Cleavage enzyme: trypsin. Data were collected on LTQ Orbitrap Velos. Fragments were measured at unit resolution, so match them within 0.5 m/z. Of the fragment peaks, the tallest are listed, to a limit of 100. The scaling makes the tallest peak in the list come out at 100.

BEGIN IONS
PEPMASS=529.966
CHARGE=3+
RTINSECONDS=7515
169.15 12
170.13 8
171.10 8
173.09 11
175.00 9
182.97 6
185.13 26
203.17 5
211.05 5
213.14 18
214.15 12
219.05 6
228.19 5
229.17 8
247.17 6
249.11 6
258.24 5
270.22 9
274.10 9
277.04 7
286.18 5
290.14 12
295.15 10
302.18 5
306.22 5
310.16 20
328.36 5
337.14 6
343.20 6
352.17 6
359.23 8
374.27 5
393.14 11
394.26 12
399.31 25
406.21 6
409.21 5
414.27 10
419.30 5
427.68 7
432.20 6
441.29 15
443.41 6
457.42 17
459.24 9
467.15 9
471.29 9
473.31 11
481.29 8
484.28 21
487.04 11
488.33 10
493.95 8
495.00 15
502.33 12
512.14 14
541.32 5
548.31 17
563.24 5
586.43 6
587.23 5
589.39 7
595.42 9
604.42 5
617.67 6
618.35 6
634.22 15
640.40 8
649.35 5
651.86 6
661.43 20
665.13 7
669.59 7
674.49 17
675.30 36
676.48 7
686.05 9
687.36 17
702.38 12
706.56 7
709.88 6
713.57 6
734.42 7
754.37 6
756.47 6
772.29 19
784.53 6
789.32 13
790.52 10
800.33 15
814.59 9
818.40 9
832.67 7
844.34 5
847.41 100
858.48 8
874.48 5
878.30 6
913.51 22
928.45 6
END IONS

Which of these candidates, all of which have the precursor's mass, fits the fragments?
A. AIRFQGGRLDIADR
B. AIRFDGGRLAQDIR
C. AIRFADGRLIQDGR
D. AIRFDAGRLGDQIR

Choice A (AIRFQGGRLDIADR).

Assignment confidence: confident
Peaks accounted for:
ion	m/z
b(3) 2+	171.10
y(1)	175.00
b(2)	185.13
y(2)	290.14
b(4)-NH3	471.29
y(9) 2+	487.04
b(4)	488.33
y(5)	589.39
y(6) or y(12) 2+	702.38
y(7)	858.48